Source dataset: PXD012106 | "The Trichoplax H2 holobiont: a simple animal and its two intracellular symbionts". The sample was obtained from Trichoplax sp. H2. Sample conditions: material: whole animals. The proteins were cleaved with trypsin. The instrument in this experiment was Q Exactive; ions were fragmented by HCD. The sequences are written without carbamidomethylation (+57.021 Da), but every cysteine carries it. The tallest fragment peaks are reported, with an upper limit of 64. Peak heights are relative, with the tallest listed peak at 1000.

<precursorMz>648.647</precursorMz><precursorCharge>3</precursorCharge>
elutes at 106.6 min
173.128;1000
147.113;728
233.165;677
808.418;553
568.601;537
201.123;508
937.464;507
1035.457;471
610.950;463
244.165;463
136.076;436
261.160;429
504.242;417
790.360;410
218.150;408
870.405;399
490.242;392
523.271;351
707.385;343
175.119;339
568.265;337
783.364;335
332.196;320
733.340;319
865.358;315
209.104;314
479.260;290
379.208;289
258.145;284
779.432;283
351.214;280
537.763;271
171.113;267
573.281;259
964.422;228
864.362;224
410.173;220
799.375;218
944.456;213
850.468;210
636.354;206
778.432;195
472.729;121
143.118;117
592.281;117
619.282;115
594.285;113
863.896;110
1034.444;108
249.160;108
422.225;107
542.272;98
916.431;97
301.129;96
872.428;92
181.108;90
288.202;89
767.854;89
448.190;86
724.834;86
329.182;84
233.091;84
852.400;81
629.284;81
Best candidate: LGAHYQEAHETIDNFAK
Match confidence: 99%
Matched intensity: 53%
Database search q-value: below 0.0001
Stretches of unproven order: Q6-E7
Peak assignments:
y1	147.11
y2	218.15
y4	479.26
y5	594.29
y7	808.42
y8	937.46
y9²⁺	537.76
y10²⁺	573.28
y13²⁺	783.36
y14³⁺	568.27
y16³⁺	610.95
b2	171.11
b4	379.21
b5	542.27
b7	799.38
b8	870.41
b9²⁺	504.24
b11²⁺	619.28
b13²⁺	733.34
b14²⁺	790.36
b15²⁺	863.90
y2-NH3	201.12
y11-NH3²⁺	629.28
b8-H2O	852.40
a2	143.12
a4	351.21
int. AH-CO	181.11
int. AH	209.10
int. HY	301.13
Imm-Y	136.08
y14³⁺ isotope	568.60